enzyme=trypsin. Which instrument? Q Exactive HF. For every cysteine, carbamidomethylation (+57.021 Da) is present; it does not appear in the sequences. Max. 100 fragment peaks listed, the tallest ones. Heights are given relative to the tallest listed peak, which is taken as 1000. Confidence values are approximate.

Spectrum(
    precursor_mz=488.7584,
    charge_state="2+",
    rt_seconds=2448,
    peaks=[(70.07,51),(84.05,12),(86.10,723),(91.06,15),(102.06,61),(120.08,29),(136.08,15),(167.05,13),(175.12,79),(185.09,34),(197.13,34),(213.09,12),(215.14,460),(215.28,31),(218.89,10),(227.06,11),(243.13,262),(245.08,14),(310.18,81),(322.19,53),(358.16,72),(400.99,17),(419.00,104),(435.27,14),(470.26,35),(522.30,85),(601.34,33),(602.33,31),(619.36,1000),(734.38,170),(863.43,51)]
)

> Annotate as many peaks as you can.
m/z 619.36: y5
m/z 86.10: immonium L/I
m/z 215.14: a2
m/z 243.13: b2
m/z 734.38: y6
m/z 522.30: y4
m/z 310.18: y5^2+
m/z 175.12: y1
m/z 358.16: b3
m/z 102.06: immonium E
m/z 322.19: y2
m/z 70.07: immonium P
m/z 863.43: y7
m/z 185.09: internal PS
m/z 601.34: y5-18
m/z 602.33: y5-17
m/z 120.08: immonium F
m/z 435.27: y3
m/z 245.08: internal ED
m/z 213.09: internal DP
m/z 84.05: immonium E-18
m/z 227.06: internal ED-18

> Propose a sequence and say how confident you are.
LEDPSLFR (0.99)

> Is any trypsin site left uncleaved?
None were missed.

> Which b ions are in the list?
b2 and b3.